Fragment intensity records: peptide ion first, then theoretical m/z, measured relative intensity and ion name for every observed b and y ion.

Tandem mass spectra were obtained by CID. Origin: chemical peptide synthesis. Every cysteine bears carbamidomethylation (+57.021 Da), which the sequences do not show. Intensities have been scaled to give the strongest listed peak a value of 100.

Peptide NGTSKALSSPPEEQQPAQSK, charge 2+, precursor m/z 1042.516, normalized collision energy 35
360.151	1	b4
362.203	1	y3
433.241	1	y4
472.246	1	b10^2+
488.246	2	b5
530.293	22	y5
559.283	4	b6
571.278	1	y10^2+
585.293	1	b12^2+
658.352	1	y6
663.320	2	y12^2+
672.367	11	b7
759.400	9	b8
763.378	1	y14^2+
777.873	1	b15^2+
786.410	3	y7
798.897	1	y15^2+
826.400	1	b16^2+
846.432	28	b9
861.918	1	b17^2+
862.944	3	y16^2+
906.460	3	y17^2+
915.453	8	y8
925.948	3	b18^2+
943.484	3	b10
956.984	1	y18^2+
969.464	3	b19^2+
985.495	7	y19^2+
1044.496	1	y9
1141.548	10	y10
1169.580	5	b12
1238.601	100	y11
1298.622	5	b13
1325.633	30	y12
1412.665	28	y13
1426.681	3	b14
1525.749	12	y14
1554.740	17	b15
1596.786	10	y15
1722.829	2	b17
1724.881	1	y16
1811.913	1	y17
1850.888	1	b18

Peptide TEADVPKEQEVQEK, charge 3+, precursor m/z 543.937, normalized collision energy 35
231.098	19	b2
252.145	1	y4^2+
276.155	1	y2
302.135	3	b3
371.193	1	b7^2+
380.695	1	y6^2+
404.214	1	y3
417.162	2	b4
435.714	1	b8^2+
445.217	1	y7^2+
503.282	1	y4
509.264	1	y8^2+
516.230	3	b5
557.791	16	y9^2+
613.283	1	b6
632.325	1	y5
664.838	15	y11^2+
677.828	1	b12^2+
700.357	100	y12^2+
741.378	1	b7
742.349	1	b13^2+
760.384	1	y6
764.878	5	y13^2+
870.420	1	b8
889.426	1	y7
998.479	1	b9
1017.521	1	y8
1114.574	1	y9
1127.521	1	b10
1213.642	1	y10
1226.590	1	b11

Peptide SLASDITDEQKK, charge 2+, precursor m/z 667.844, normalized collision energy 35
201.123	8	b2
272.160	9	b3
275.208	3	y2
359.193	5	b4
403.266	5	y3
431.237	6	y7^2+
474.219	12	b5
488.751	4	y8^2+
532.267	64	y9^2+
532.309	64	y4
567.786	100	y10^2+
587.304	8	b6
594.791	1	b11^2+
624.328	8	y11^2+
647.336	20	y5
688.351	2	b7
748.384	60	y6
803.378	9	b8
861.468	41	y7
932.421	5	b9
976.495	28	y8
1060.479	4	b10
1063.527	37	y9
1134.564	36	y10
1188.574	5	b11
1247.648	1	y11

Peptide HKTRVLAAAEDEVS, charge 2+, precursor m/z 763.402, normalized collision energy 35
266.161	1	b2
334.161	1	y3
367.209	1	b3
403.753	1	b7^2+
439.272	1	b8^2+
449.188	1	y4
474.791	2	b9^2+
523.310	1	b4
539.312	6	b10^2+
578.230	1	y5
580.301	1	y11^2+
596.825	12	b11^2+
622.378	2	b5
649.268	1	y6
661.347	44	b12^2+
694.873	2	y13^2+
710.881	100	b13^2+
720.305	1	y7
735.462	7	b6
791.342	1	y8
806.500	7	b7
877.537	9	b8
904.426	1	y9
948.574	7	b9
1003.494	1	y10
1077.616	3	b10
1159.595	1	y11
1192.643	2	b11
1260.643	5	y12
1321.686	1	b12
1388.738	1	y13
1420.754	1	b13